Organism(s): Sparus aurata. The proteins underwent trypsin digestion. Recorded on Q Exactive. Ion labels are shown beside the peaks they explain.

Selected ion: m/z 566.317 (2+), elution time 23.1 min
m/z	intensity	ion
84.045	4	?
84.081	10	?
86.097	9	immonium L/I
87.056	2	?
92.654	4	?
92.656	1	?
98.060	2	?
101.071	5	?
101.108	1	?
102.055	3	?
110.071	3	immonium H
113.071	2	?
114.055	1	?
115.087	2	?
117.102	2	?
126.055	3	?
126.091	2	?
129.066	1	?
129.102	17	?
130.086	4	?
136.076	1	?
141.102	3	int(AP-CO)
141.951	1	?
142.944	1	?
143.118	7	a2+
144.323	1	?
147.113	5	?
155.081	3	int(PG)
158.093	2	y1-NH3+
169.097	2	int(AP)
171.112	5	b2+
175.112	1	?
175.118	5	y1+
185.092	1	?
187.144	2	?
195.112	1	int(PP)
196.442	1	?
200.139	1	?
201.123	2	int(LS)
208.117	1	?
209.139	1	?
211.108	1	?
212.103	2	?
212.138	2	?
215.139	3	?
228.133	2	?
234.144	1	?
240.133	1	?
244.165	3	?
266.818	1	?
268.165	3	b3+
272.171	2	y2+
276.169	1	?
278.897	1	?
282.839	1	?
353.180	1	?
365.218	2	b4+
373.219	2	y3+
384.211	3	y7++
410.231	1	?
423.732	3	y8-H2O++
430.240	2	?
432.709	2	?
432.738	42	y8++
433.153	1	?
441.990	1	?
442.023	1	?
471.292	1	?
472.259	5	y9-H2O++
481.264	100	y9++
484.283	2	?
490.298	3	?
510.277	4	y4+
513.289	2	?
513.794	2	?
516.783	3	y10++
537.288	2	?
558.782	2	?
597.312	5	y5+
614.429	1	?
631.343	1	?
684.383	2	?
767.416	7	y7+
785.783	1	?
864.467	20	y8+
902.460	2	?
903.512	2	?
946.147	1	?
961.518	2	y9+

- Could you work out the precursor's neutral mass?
  Neutral mass: 1130.619 Da; formula: (m/z − 1.00728) × 2.

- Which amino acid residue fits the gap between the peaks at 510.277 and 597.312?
  A difference of 87.035 is observed; it matches serine (S), residue mass 87.032.

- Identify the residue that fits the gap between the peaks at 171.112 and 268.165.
  For a gap of 97.053, the match is proline (P), with residue mass 97.053.

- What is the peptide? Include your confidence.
  VAPPGLSHTPR, high